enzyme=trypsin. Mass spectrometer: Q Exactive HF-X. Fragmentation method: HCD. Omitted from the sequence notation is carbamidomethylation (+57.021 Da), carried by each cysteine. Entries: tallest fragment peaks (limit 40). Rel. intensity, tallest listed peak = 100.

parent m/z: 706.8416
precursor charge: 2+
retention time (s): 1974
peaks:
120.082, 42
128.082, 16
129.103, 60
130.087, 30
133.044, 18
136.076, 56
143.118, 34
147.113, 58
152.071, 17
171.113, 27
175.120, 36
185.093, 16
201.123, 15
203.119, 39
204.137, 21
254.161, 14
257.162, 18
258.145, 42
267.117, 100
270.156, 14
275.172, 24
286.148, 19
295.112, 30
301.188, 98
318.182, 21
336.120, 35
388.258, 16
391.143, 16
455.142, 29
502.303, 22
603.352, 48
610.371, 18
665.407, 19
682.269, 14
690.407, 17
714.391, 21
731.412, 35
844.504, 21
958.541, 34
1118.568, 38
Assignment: M[Oxidation]FCNLQTNLQK [99%]
Modified residues: oxidation on M1; Monoisotopic mass: 1411.6588 Da; Precursor error: +7.0 ppm; Cleavages seen: 9 of 10; Stretches of unproven order: M1-F2
Fragment annotation:
| m/z | ion |
|---|---|
| 120.082 | immonium F |
| 129.103 | y1-H2O |
| 130.087 | y1-NH3 |
| 133.044 | immonium C(cam) |
| 147.113 | y1 |
| 257.162 | y2-H2O |
| 258.145 | y2-NH3 |
| 267.117 | a2 |
| 275.172 | y2 |
| 295.112 | b2 |
| 388.258 | y3 |
| 391.143 | b3-CH4SO |
| 455.142 | b3 |
| 502.303 | y4 |
| 603.352 | y5 |
| 682.269 | b5 |
| 714.391 | y6-NH3 |
| 731.412 | y6 |
| 844.504 | y7 |
| 958.541 | y8 |
| 1118.568 | y9 |